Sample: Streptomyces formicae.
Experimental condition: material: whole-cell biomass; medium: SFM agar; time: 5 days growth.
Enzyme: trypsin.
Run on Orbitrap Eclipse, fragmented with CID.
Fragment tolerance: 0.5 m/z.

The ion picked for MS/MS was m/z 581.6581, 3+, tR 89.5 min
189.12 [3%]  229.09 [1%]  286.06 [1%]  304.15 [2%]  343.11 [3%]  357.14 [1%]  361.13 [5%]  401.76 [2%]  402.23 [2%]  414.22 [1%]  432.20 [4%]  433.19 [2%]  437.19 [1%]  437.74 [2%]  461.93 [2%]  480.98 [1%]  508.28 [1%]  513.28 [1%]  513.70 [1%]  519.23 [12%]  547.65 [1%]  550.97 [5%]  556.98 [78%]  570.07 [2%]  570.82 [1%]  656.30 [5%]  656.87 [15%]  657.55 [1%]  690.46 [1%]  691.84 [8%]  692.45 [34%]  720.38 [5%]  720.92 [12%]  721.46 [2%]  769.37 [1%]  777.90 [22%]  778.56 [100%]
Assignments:
y2: 189.12
y3: 304.15
y4: 361.13
y5: 432.20
b10^2: 656.87
b11^2: 691.84
b12^2: 720.38
b13^2: 777.90
y4-H2O: 343.11
b2 or y11-H2O^2: 519.23
Candidate peptides:
* (tmtpro)-TLVALAEHTAAGDLG (good)
Modified residues: a TMTpro tag on the N-terminus | Chemical formula: C70[13C]7H128N18[15N]2O25 | Theoretical neutral mass: 1741.9535 Da | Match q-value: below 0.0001 | Protein's organism: Streptomyces formicae | Observed mass: 1741.952 Da | Order not shown by the fragments: T1-A10, L14-G15